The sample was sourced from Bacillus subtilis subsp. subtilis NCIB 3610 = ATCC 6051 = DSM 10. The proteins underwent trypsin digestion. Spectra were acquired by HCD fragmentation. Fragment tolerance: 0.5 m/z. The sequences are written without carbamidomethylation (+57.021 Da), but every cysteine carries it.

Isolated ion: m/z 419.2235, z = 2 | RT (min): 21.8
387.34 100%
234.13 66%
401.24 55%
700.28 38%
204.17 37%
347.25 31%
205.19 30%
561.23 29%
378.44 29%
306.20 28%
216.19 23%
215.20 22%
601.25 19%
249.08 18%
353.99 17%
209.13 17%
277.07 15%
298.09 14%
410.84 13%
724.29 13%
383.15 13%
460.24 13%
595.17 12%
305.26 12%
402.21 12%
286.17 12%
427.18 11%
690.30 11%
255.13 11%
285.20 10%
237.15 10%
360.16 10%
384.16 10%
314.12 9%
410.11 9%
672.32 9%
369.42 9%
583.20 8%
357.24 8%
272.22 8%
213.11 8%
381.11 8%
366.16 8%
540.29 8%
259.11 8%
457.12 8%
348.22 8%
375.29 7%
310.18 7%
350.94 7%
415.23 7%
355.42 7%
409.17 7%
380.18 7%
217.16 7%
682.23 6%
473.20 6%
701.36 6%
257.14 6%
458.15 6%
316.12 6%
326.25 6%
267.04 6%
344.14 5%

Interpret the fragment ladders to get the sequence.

Precursor m/z 419.2235, charge 2+, neutral mass 836.432 Da.

We read the y series from the C-terminus, starting from water plus a proton (19.018):
y2 234.13: +215.11 = a gap consistent with K/Q + S, or N + T
y3 347.25: +113.12 = L/I
y4 460.24: +112.99 = L/I
y5 561.23: +100.99 = T
y6 690.30: +129.07 = E
MH+ - last y ion: 147.14 = a mass that would fit F, or M(+15.99)

Putting the steps together: <gap 147.14>ETLL<gap 215.11>. This is not a full sequence. L = Leu or Ile.

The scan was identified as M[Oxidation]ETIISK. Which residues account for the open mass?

M[Oxidation] weighs 147.035, for the gap of 147.14.
SK weighs 215.127, for the gap of 215.11.
Whole peptide: calculated 836.431 Da, measured 836.432.

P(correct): 0.99
Assignments: {"234.13": "y2", "249.08": "a2", "259.11": "b2-H2O", "277.07": "b2", "347.25": "y3", "360.16": "b3-H2O", "410.11": "precursor-H2O 2+", "460.24": "y4", "473.20": "b4-H2O", "561.23": "y5", "690.30": "y6"}